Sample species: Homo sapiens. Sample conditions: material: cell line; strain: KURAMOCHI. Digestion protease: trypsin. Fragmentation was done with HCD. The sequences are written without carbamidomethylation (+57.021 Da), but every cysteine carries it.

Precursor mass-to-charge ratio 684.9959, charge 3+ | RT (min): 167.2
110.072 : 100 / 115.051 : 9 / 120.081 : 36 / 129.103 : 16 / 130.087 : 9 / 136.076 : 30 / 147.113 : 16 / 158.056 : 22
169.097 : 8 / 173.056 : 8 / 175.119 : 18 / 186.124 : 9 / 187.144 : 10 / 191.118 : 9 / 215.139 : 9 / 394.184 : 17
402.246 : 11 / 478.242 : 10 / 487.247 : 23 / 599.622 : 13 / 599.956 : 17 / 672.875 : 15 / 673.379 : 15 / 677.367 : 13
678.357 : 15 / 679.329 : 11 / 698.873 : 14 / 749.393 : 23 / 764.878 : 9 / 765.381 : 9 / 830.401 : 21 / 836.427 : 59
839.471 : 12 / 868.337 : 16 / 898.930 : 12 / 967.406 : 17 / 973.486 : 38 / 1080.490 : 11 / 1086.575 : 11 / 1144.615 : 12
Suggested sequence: (carb)-NVHMNDNVLHSAFEVGAR (prob. 99%)
Modified residues: carbamylation on the N-terminus
Mass error: +3.1 ppm
Explained intensity: 70%
Backbone bonds with an ion: 12 of 17
Protein: GDP-L-fucose synthase (GFUS, Q13630)
Organism: Homo sapiens
Observed mass: 2051.966 Da
Order taken from the database: N5-N7, F13-E14, V15-A17
Assigned peaks: 175.119 is y1; 402.246 is y4; 678.357 is y6; 749.393 is y7; 836.427 is y8; 973.486 is y9; 487.247 is y9++; 1086.575 is y10; 764.878 is y14++; 830.401 is y15++; 898.930 is y16++; 599.622 is y16+++; 158.056 is b1; 394.184 is b3; 868.337 is b7; 967.406 is b8; 1080.490 is b9; 478.242 is y9-H2O++; 110.072 is immonium H; 120.081 is immonium F; 599.956 is y16+++ isotope; 765.381 is y14++ isotope